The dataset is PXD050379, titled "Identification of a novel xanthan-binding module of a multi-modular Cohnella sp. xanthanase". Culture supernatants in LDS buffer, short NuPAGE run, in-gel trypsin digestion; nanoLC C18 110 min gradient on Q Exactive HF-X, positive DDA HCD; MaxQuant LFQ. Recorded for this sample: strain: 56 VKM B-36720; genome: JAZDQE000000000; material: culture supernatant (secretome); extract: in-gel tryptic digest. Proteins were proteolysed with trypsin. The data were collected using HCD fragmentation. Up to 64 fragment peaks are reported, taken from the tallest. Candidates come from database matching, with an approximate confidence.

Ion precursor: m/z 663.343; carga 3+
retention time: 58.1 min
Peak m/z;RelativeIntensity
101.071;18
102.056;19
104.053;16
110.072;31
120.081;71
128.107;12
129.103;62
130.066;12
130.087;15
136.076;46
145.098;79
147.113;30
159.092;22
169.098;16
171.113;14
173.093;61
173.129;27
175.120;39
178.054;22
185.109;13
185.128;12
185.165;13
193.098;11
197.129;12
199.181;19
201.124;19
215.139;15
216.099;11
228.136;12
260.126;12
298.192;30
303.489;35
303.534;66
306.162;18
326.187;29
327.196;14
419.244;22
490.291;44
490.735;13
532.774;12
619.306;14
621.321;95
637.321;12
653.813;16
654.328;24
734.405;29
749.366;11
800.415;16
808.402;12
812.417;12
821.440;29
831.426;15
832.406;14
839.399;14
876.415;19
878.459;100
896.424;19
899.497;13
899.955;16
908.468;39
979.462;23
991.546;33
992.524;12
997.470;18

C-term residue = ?
R, that is, arginine.

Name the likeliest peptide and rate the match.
{"TASITHNNGTLGALM[Oxidation]ALMR": "high"}

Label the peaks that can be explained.
y8 at 878.459, a2 at 145.098, b2 at 173.093, y1 at 175.120, y17++ at 908.468, y9 at 991.546, immonium H at 110.072, y7 at 821.440, b10-H2O at 979.462, y3 at 419.244, b9 at 896.424, b10 at 997.470, y2 at 306.162, y17-NH3++ at 899.955, immonium M at 104.053, b8 at 839.399, b3 at 260.126, y15++ at 808.402, y5 at 637.321, y14-NH3++ at 749.366

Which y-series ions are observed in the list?
y1, y2, y3, y5, y7, y8, y9, y15 and y17.

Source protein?
ABC transporter substrate-binding protein (KB449_32955, A0ABT6TSF5, Cohnella hashimotonis), residues 322 to 340.

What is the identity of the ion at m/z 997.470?
The ion b10 gives the peak at m/z 997.470; it corresponds to the first 10 residues (TASITHNNGT), charge 1+.

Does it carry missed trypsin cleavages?
None.